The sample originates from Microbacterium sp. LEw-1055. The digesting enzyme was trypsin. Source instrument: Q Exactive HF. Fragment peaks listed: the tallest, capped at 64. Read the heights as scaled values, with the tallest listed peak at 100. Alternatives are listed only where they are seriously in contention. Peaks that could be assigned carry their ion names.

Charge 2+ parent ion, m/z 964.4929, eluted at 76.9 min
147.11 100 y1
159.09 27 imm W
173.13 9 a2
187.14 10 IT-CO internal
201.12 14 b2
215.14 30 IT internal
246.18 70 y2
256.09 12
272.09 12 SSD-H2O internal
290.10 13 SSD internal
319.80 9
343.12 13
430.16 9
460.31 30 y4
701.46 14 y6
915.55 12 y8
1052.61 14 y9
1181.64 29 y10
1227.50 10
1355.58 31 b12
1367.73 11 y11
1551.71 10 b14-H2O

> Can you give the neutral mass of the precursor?
1926.971 Da, calculated as (m/z − 1.00728) × 2.

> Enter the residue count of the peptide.
The peptide has 17 residues.

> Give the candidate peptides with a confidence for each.
LSSDSAWEHDVQITLVK [99%]

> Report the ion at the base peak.
That peak, m/z 147.11, is y1: the last residue (K), charge 1+.

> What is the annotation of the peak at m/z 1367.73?
Peak at m/z 1367.73, assigned y11: the last 11 residues (WEHDVQITLVK), charge 1+.

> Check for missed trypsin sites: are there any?
The peptide contains none.